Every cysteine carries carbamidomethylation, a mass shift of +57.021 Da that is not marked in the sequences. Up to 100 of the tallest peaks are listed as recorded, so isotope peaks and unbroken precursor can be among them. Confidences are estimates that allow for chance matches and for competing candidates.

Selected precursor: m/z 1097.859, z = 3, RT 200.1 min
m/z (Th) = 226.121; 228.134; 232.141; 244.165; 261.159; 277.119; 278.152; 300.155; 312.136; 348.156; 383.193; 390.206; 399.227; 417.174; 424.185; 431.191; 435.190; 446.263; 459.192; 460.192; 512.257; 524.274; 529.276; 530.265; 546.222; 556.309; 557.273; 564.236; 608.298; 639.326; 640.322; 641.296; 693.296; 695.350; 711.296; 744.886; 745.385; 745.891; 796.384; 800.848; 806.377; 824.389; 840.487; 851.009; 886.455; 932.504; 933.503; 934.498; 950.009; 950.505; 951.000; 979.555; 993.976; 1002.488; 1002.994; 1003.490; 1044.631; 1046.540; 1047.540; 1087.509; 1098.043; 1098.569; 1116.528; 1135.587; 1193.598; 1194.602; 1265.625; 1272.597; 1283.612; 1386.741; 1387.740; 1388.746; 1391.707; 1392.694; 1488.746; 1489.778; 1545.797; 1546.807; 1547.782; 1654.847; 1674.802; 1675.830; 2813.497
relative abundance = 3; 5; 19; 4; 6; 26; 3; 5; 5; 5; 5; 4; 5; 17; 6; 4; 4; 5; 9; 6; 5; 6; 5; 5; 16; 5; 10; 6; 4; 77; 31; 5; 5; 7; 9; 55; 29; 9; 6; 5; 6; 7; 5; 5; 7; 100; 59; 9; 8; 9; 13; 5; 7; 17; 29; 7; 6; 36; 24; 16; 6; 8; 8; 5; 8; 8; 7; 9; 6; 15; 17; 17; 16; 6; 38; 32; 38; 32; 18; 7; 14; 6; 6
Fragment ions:
  228.134 int(LN)
  232.141 y2+
  399.227 int(SLPT)
  557.273 int(PPTFN)
  639.326 y5+
  744.886 y13++
  745.385 y13++ isotope
  745.891 y13++ 2nd isotope
  800.848 b14-NH3++
  932.504 y8+
  933.503 y8+ isotope
  1046.540 y9+
  1047.540 y9+ isotope
  1193.598 y10+
  1194.602 y10+ isotope
  1272.597 b11+
  1391.707 y12+
  1488.746 y13+
  1545.797 y14+
  1546.807 y14+ isotope
  1674.802 y15+
Possible identities:
  PGHCHQQLNSLPTM(ox)EGPPTFNPPVPYFGR (probable, 90%)
Modifications: oxidation on M14; Molecular formula: C147H215N41O42S2; Share of listed intensity explained: 52%; From protein: Galectin-4 (LGALS4, P56470); Measured neutral mass: 3290.555 Da; Order taken from the database: P1-L11, P12-M14, P18-T19, P22-V24, P25-F27, G28-R29

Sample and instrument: In terms of species, the sample is from Homo sapiens. The sample: material: colon mucosa biopsy; clinical group: rheumatoid arthritis, gastrointestinal healthy; method: label-free LC-MS/MS, Q Exactive Plus, positive DDA. MS/MS fragmentation: HCD.